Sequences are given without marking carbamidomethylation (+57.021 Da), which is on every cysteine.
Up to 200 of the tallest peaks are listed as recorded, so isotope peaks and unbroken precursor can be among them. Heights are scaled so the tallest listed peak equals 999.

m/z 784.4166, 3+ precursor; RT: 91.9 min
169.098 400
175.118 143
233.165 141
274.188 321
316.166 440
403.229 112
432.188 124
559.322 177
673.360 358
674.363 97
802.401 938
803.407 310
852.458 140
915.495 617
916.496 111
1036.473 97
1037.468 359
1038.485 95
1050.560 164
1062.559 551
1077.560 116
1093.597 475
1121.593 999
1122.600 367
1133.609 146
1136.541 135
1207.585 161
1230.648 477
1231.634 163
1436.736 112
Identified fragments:
175.12  y1+
274.19  y2+
403.23  y3+
559.32  y5+
673.36  y6+
802.40  y7+
915.50  y8+
1062.56  y9+
1133.61  y10+
1230.65  y11+
852.46  b8+
1050.56  b10+
1121.59  b11+
1436.74  b14+
1093.60  a11+
169.10  AP internal
316.17  PAF internal
674.36  y6+ isotope
803.41  y7+ isotope
916.50  y8+ isotope
1122.60  b11+ isotope
Potential peptides:
  GLLDARPEPTAPAFIENGVEVR (prob. 99%)
Mods: none
Calculated mass: 2350.2281 Da
Error: -0.1 ppm
Matched intensity: 84%
Residues whose order the peaks leave open: G1-E8, P9-T10, G18-V19

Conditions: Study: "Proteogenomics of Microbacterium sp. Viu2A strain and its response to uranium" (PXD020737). Material from Microbacterium sp. was analysed. Sample conditions: strain: Viu2A. Proteins were cut into peptides with trypsin. MS/MS acquired on Q Exactive HF.